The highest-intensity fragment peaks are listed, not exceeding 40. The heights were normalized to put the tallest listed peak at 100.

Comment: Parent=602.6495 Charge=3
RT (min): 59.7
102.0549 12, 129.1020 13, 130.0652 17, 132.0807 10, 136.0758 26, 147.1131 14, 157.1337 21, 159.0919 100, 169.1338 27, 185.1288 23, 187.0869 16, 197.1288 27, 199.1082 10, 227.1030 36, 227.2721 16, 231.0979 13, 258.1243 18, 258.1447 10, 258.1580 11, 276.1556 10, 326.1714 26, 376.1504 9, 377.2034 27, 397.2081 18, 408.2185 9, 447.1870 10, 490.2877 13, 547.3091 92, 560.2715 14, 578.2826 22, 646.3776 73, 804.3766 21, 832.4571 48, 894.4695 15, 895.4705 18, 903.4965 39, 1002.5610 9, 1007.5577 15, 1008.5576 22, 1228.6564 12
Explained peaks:
102.05  immonium E
129.10  y1-H2O
136.08  immonium Y
147.11  y1
157.13  a2
159.09  immonium W
185.13  b2
199.11  internal EP-CO
227.10  internal EP
231.10  internal TE
258.12  internal AW
258.14  y2-H2O
276.16  y2
326.17  internal PEV
377.20  y3
397.21  internal PEVA
408.22  y7-NH3²⁺
490.29  y4
547.31  y5
560.27  b5-H2O
578.28  b5
646.38  y6
804.38  b7
832.46  y7
903.50  y8
1002.56  y9
1228.66  y11
Match: IAYTEPEVAWVGLTEK (almost certain, 99%)
PTMs: none
Formula: C84H128N18O26
Mass error: +1.1 ppm
Intensity explained: 77%
Bonds covered: 11 of 15
Neutral mass: 1804.927 Da
Termini: one end was not made by the enzyme

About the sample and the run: The digesting enzyme was trypsin. Which fragmentation method? HCD.